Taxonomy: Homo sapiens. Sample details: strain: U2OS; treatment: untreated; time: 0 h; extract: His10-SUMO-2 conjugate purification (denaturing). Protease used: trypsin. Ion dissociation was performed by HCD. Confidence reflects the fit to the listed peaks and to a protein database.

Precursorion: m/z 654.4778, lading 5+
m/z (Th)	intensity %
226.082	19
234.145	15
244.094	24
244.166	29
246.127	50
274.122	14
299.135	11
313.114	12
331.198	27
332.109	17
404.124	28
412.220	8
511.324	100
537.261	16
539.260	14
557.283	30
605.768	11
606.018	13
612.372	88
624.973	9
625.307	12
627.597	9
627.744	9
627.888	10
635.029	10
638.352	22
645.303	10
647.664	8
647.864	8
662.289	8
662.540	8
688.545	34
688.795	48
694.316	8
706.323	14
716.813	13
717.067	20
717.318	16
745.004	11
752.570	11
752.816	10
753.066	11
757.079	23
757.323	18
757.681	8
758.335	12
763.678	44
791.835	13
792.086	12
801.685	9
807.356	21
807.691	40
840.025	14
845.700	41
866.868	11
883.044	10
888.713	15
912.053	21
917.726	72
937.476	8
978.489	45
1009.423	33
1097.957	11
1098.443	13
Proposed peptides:
1. NEC[+57.0215]ISEDMGDEDKEERQESRASDWHSK picked at isotope +1 (90%)
Theoretical neutral mass: 3266.3477 Da
Intensity explained: 32%
Cleavages seen: 13 of 26
Residues whose order the peaks leave open: N1-E2, G9-D10, E11-D12, K13-E14, E15-E18, S19-D23, W24-H25, S26-K27
Ion assignments: 917.73 [y23^3] | 763.68 [y19^3] | 845.70 [y21^3] | 807.69 [y20^3+i] | 557.28 [y4] | 404.12 [b3] | 244.09 [b2] | 807.36 [y20^3] | 226.08 [b2-18] | 332.11 [int(SED)] | 537.26 [y9^2] | 888.71 [y22^3] | 234.15 [y2] | 706.32 [y17^3] | 539.26 [y13^3] | 625.31 [y15^3+i] | 624.97 [y15^3]